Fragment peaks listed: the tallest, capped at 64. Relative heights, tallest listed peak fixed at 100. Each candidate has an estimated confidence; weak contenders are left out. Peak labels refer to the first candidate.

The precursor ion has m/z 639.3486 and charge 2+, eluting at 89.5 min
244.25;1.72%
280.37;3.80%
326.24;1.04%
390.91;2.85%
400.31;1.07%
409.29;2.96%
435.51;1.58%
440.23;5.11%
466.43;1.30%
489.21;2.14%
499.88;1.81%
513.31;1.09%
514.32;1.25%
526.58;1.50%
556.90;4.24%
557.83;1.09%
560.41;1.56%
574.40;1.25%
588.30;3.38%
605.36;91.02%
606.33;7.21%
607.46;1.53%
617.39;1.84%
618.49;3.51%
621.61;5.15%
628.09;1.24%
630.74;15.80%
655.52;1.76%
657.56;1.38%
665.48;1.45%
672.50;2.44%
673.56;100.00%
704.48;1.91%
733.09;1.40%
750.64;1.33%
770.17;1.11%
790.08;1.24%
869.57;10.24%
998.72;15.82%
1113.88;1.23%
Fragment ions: 280.37 is y2+, 409.29 is y3+, 605.36 is y5+, 673.56 is b5+, 869.57 is b7+, 998.72 is b8+, 588.30 is y5-NH3+, 630.74 is precursor-H2O++, 606.33 is y5+ M+1
What it could be:
1) [TMT6plex]-VASSVPVENF (confidence 0.99)
Elemental formula: C55[13C]4H93N12[15N]O18
Share of listed intensity explained: 81%
Bonds covered: 3 of 9
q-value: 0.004
Termini: one end was not made by the enzyme

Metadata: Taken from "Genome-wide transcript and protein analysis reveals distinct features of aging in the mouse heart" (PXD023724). The sample was taken from Mus musculus. The sample: strain: Diversity Outbred; material: heart; mixed in run: 10 mice of ages 6, 12 and 18 months, both sexes. Proteins were cut into peptides with trypsin. The peptide ions were fragmented by CID; the mass spectrometer was Orbitrap Fusion. MS2 resolution: low (0.5 m/z tolerance).